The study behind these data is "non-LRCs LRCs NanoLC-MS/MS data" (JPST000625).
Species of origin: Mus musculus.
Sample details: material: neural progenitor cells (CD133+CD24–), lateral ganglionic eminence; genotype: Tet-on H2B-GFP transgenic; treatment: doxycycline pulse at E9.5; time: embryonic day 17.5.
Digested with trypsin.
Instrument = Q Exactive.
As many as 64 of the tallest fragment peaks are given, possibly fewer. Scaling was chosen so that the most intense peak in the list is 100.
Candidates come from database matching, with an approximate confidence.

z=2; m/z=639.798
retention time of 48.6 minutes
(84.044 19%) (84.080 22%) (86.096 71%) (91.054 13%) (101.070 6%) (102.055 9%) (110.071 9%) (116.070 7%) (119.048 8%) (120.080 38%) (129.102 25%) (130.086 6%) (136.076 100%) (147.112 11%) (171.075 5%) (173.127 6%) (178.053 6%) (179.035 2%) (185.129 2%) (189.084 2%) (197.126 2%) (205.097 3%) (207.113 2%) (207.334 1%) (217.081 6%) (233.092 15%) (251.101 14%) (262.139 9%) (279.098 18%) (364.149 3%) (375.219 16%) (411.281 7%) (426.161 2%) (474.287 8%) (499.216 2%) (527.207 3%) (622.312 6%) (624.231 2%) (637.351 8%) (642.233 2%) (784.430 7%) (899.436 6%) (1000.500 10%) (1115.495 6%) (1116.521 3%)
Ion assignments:
* 84.08 = imm K-NH3
* 86.10 = imm L/I
* 120.08 = imm F
* 129.10 = y1-H2O
* 130.09 = y1-NH3
* 136.08 = imm Y
* 147.11 = y1
* 189.08 = internal-DT-CO
* 217.08 = internal-DT
* 251.10 = a2
* 262.14 = y2
* 279.10 = b2
* 364.15 = internal-TDF
* 375.22 = y3
* 426.16 = internal-DFY
* 474.29 = y4
* 527.21 = internal-TDFY
* 624.23 = b5-H2O
* 637.35 = y5
* 642.23 = b5
* 784.43 = y6
* 899.44 = y7
* 1000.50 = y8
Peptide call: YDTDFYVLDK (prob. 0.99)
Modified residues: none
Formula: C60H83N11O20
Theoretical neutral mass: 1277.5816 Da
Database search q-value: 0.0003
Species: Mus musculus
Measured neutral mass: 1277.581 Da